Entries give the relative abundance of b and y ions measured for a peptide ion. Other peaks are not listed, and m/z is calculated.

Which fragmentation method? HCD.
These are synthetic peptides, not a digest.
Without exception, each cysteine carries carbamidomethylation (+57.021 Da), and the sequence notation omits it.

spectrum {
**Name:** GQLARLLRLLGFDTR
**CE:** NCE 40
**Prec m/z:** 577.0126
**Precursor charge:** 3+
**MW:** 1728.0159
mass/charge;Abundance;ion
175.119;90;y1+
186.087;140;b2+
276.167;999;y2+
299.171;30;b3+
454.793;60;b8++
526.310;20;b5+
595.283;70;y5+
596.388;20;b11++
602.364;20;y10++
669.922;30;b12++
708.367;40;y6+
727.436;779;b13++
752.478;10;b7+
777.959;10;b14++
821.452;30;y7+
}

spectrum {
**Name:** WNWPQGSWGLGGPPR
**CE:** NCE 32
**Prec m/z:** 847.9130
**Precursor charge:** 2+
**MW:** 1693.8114
mass/charge;Abundance;ion
175.119;20;y1+
272.172;10;y2+
301.130;480;b2+
369.224;50;y3+
426.246;50;y4+
483.267;130;y5+
487.209;80;b3+
556.286;10;y11++
604.812;270;y12++
653.373;150;y7+
697.852;210;y13++
839.452;110;y8+
926.484;60;y9+
983.506;240;y10+
1111.564;110;y11+
1208.617;999;y12+
1394.696;60;y13+
}

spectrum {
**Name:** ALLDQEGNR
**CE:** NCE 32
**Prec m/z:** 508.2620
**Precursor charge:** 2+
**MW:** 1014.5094
mass/charge;Abundance;ion
175.119;80;y1+
185.128;509;b2+
289.162;10;y2+
298.213;40;b3+
302.146;40;y5++
346.183;210;y3+
413.239;10;b4+
416.201;70;y7++
472.743;30;y8++
475.226;210;y4+
603.284;430;y5+
718.311;979;y6+
831.396;999;y7+
}

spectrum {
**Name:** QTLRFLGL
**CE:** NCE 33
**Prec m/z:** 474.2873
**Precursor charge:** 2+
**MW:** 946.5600
mass/charge;Abundance;ion
132.102;868;y1+
189.123;999;y2+
230.114;92;b2+
408.740;565;b7++
499.299;118;b4+
605.377;408;y5+
646.367;158;b5+
718.461;946;y6+
759.451;158;b6+
816.473;184;b7+
819.509;381;y7+
}

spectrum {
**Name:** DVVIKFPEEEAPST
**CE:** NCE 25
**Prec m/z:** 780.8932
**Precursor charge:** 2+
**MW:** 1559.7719
mass/charge;Abundance;ion
207.098;30;y2+
215.103;120;b2+
304.150;999;y3+
314.171;210;b3+
375.187;90;y4+
427.255;100;b4+
555.350;20;b5+
593.803;40;b10++
629.322;30;b11++
633.273;10;y6+
673.846;20;y12++
702.419;110;b6+
859.368;60;y8+
928.514;20;b8+
1006.436;70;y9+
1057.556;20;b9+
1134.531;90;y10+
1186.599;60;b10+
1247.615;60;y11+
1257.636;480;b11+
1346.684;20;y12+
}

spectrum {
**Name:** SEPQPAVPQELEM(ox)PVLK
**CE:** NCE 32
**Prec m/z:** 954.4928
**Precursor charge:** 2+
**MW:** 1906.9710
mass/charge;Abundance;ion
147.113;30;y1+
217.082;90;b2+
260.197;70;y2+
314.135;40;b3+
442.193;100;b4+
456.318;230;y4+
539.246;10;b5+
600.321;270;y10++
603.353;110;y5+
610.283;60;b6+
649.855;40;y11++
709.352;130;b7+
732.396;60;y6+
733.900;140;y13++
845.480;60;y7+
846.455;70;y15++
974.523;70;y8+
1102.581;20;y9+
1199.634;999;y10+
1298.702;60;y11+
1369.740;30;y12+
1466.792;310;y13+
}

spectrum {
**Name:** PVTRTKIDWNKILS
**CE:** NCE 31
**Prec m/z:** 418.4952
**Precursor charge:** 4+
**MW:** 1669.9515
mass/charge;Abundance;ion
106.050;999;y1+
197.128;230;b2+
219.134;300;y2+
227.642;30;b4++
278.166;10;b5++
298.176;30;b3+
304.515;320;b8+++
332.218;20;y3+
342.214;200;b6++
366.542;130;b9+++
398.756;230;b7++
404.556;60;b10+++
447.254;270;b11+++
454.277;40;b4+
456.269;470;b8++
460.313;190;y4+
484.949;480;b12+++
492.284;90;y12+++
522.644;90;b13+++
525.307;180;y13+++
549.309;260;b9++
555.325;60;b5+
574.356;120;y5+
606.330;290;b10++
670.378;679;b11++
683.420;160;b6+
726.920;150;b12++
760.435;30;y6+
796.504;80;b7+
911.531;130;b8+
1097.610;50;b9+
1211.653;30;b10+
}

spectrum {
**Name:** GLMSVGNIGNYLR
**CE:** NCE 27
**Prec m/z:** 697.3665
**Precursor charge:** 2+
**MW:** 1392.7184
mass/charge;Abundance;ion
171.113;50;b2+
175.119;60;y1+
288.203;50;y2+
302.153;70;b3+
389.185;100;b4+
451.266;50;y3+
488.254;30;b5+
503.277;20;y9++
546.793;40;y10++
565.309;50;y4+
612.314;90;y11++
622.331;539;y5+
659.318;10;b7+
735.415;140;y6+
772.402;40;b8+
849.458;160;y7+
906.479;999;y8+
1005.548;200;y9+
1092.580;280;y10+
1223.620;60;y11+
}

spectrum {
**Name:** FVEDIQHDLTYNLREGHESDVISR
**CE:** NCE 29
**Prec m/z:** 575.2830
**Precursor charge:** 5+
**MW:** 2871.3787
mass/charge;Abundance;ion
175.119;111;y1+
247.144;694;b2+
262.151;222;y2+
375.235;555;y3+
376.187;55;b3+
403.206;28;y7++
471.736;55;y8++
474.303;444;y4+
491.214;55;b4+
504.590;28;y13+++
558.945;55;y14+++
589.330;527;y5+
592.627;250;y15+++
604.298;28;b5+
625.307;749;b15+++
630.322;139;y16+++
642.818;83;y11++
644.315;83;b16+++
668.664;333;y17+++
676.362;888;y6+
699.360;111;y12++
714.351;999;y18+++
756.382;278;y13++
757.037;83;y19+++
794.731;111;y20+++
805.405;278;y7+
833.074;278;y21+++
833.391;416;b21+++
837.913;222;y14++
871.086;55;b22+++
876.088;139;y22+++
888.437;194;y15++
944.979;83;y16++
1002.493;111;y17++
1071.022;55;y18++
}

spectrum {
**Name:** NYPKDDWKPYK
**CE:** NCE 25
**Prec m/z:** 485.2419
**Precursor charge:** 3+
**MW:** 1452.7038
mass/charge;Abundance;ion
147.113;40;y1+
278.114;100;b2+
310.176;10;y2+
361.205;330;y5++
407.229;160;y3+
418.719;30;y6++
476.232;10;y7++
535.324;30;y4+
540.280;30;y8++
588.806;999;y9++
618.288;10;b5+
670.338;60;y10++
721.403;20;y5+
733.315;120;b6+
951.457;50;y7+
}

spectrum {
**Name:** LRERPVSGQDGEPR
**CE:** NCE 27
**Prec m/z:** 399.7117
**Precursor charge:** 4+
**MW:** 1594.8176
mass/charge;Abundance;ion
136.589;60;y2++
175.119;190;y1+
272.172;999;y2+
376.232;120;b6++
399.235;40;b3+
399.871;30;y11+++
401.214;60;y3+
419.748;120;b7++
448.259;410;b8++
458.236;180;y4+
512.288;589;b9++
569.802;320;b10++
573.263;160;y5+
598.313;470;b11++
599.302;80;y11++
662.834;20;b12++
}

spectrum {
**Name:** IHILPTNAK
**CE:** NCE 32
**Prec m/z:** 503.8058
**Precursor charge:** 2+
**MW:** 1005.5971
mass/charge;Abundance;ion
147.113;70;y1+
218.150;60;y2+
251.150;999;b2+
332.193;90;y3+
364.234;390;b3+
433.241;50;y4+
447.264;679;y8++
477.318;60;b4+
530.293;699;y5+
643.377;430;y6+
756.461;450;y7+
789.462;10;b7+
893.520;20;y8+
}

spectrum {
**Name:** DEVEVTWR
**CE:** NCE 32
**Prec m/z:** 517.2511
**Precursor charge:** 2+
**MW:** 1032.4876
mass/charge;Abundance;ion
175.119;100;y1+
245.077;999;b2+
344.145;120;b3+
361.198;100;y2+
462.246;310;y3+
473.188;60;b4+
561.314;559;y4+
690.357;929;y5+
789.425;569;y6+
}

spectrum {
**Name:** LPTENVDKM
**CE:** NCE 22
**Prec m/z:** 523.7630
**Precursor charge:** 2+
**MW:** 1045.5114
mass/charge;Abundance;ion
150.058;135;y1+
211.144;115;b2+
278.153;77;y2+
393.180;58;y3+
418.695;96;y7++
441.234;58;b4+
449.237;38;b8++
467.221;999;y8++
606.292;58;y5+
654.346;77;b6+
735.334;58;y6+
769.373;211;b7+
836.382;346;y7+
897.468;135;b8+
933.435;269;y8+
}